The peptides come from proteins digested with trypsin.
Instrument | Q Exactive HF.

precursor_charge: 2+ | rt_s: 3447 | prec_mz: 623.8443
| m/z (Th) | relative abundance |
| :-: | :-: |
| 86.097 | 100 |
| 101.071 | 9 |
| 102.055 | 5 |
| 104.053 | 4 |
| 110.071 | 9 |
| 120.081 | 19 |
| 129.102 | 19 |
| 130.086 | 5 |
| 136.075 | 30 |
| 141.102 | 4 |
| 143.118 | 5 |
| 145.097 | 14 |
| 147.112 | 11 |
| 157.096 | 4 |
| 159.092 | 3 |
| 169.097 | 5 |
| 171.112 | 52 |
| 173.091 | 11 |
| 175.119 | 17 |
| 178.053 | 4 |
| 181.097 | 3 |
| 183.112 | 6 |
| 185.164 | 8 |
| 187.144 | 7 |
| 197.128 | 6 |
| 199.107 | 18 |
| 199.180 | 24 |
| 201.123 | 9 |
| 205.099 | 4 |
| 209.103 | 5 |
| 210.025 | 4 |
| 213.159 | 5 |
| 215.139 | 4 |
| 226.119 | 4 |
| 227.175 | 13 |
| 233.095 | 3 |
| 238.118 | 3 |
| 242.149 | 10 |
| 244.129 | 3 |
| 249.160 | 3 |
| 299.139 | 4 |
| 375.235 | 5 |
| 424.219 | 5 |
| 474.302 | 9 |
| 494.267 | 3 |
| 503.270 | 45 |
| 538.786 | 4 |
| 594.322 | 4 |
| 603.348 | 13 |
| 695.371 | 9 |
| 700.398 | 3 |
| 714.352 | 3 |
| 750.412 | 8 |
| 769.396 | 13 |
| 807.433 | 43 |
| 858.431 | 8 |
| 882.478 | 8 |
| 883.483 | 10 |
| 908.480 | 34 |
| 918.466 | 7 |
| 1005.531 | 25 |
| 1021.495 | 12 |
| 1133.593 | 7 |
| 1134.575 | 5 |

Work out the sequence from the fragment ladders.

Precursor m/z 623.8443 at 2+ works out to 1245.674 Da neutral mass.

For the y series, read from the C-terminus and start from water plus a proton (19.018):
y1 175.119: +156.101 = R
y3 375.235: +200.116 = a gap that fits L/I + S, or T + V (order open)
y4 474.302: +99.067 = V
y5 603.348: +129.046 = E
y6 750.412: +147.064 = F
y7 807.433: +57.021 = G
y8 908.480: +101.047 = T
y9 1005.531: +97.051 = P
y(n) 1133.593: +128.062 = a gap that fits Q, or A + G (order open)
From the end of the y ladder to the whole peptide (MH+): 113.09 = L/I

b ions read from the N-terminal end; the starting point is a proton (1.007):
b2 171.112: +170.105 = a gap that fits A + V, or G + L/I (order open)
b3 242.149: +71.037 = A

Across the two ladders, b 171.112 to the complement of y 1133.593: 57.02 = G

Sequence with mass gaps: LGAPTGFEV[gap 200.116]R. Each L may be isoleucine.

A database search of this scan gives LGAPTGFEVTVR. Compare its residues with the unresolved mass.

- TV: calculated 200.116, observed 200.116
Its calculated mass is 1245.672 Da, and the precursor gives 1245.674.

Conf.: near certain
What each peak is: 86.097 (imm L/I), 102.055 (imm E), 120.081 (imm F), 141.102 (int(AP-CO)), 143.118 (a2), 169.097 (int(AP)), 171.112 (b2), 175.119 (y1), 181.097 (int(PT-H2O)), 183.112 (int(VT-H2O)), 199.107 (int(PT)), 201.123 (int(VT)), 226.119 (int(GAP)), 242.149 (b3), 375.235 (y3), 474.302 (y4), 494.267 (y9-H2O²⁺), 503.270 (y9²⁺), 538.786 (y10²⁺), 603.348 (y5), 750.412 (y6), 807.433 (y7), 908.480 (y8), 1005.531 (y9), 1133.593 (y11)